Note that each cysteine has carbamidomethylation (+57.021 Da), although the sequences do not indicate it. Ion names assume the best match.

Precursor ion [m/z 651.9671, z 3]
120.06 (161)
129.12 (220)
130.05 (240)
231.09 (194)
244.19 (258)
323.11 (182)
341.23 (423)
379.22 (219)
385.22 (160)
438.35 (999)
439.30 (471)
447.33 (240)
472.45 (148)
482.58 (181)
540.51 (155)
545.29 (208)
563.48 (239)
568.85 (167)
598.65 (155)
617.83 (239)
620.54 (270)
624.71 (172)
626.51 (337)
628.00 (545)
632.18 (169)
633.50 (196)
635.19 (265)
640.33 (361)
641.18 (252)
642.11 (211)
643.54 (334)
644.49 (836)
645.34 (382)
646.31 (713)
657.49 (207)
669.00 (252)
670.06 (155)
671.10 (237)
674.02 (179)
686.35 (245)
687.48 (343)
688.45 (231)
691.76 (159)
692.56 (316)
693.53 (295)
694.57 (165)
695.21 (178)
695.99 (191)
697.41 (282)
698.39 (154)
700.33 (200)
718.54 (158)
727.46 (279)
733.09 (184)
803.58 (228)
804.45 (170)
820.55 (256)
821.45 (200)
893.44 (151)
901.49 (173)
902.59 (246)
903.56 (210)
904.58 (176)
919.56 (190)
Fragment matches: 120.06 is immonium F, 129.12 is y1-H2O, 130.05 is y1-NH3, 447.33 is b8++, 632.18 is b6, 644.49 is y6, 645.34 is y6 iso1, 646.31 is precursor-H2O+++, 697.41 is y13++, 733.09 is b14++, 893.44 is b8, 901.49 is y8-H2O, 919.56 is y8
ID: DSDDKAFNAAM(ox)QPGTELK
Match confidence: highly likely, 90%
Could also be: -
Modified residues: oxidation on M11
Elemental formula: C81H128N22O32S
Error: +0.5 ppm
From protein: Uncharacterized protein (TGME49_246990, S8G9E8)
Protein positions: 363-380
Observed mass: 1952.879 Da

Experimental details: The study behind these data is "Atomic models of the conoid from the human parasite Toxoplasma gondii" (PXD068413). Taxon: Toxoplasma gondii. The enzyme used for digestion was trypsin. The instrument was Orbitrap Eclipse. Fragments were measured at unit resolution, so match them within 0.5 m/z.